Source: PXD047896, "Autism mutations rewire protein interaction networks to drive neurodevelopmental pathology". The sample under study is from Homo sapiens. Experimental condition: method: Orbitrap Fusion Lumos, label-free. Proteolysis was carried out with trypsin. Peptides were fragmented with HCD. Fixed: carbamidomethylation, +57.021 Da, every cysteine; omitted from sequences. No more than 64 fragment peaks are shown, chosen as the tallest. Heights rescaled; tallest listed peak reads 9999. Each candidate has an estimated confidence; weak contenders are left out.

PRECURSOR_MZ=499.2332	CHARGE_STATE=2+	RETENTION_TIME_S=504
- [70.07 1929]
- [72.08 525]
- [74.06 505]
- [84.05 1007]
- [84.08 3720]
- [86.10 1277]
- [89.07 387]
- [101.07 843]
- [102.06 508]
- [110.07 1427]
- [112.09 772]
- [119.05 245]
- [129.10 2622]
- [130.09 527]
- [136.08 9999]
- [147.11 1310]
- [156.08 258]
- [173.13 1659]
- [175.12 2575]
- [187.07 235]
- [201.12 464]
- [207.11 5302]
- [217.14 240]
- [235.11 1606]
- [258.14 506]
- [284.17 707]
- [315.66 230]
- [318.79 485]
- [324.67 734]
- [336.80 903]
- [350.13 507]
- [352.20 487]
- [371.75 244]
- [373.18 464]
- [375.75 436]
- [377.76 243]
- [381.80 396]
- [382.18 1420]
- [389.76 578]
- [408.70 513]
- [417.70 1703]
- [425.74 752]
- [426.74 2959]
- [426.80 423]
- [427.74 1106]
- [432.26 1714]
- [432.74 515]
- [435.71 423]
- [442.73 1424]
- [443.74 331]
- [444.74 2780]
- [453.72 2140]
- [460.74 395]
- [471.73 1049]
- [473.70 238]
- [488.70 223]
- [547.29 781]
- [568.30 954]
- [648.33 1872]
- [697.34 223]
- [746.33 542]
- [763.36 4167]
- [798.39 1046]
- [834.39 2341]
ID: YADEKSER, probable
Formula: C41H64N12O17 | Precursor error: +0.6 ppm | Share of listed intensity explained: 52% | Precursor neutral mass: 996.452 Da
Explained peaks:
84.05: immonium E-H2O
84.08: immonium K-NH3
102.06: immonium E
112.09: immonium R-NH3
136.08: immonium Y
175.12: y1
187.07: internal-AD
207.11: a2
235.11: b2
258.14: internal-EK
315.66: y5-H2O²⁺
324.67: y5²⁺
350.13: b3
373.18: y3-H2O
382.18: y6²⁺
408.70: y7-H2O²⁺
417.70: y7²⁺
648.33: y5
746.33: y6-NH3
763.36: y6
834.39: y7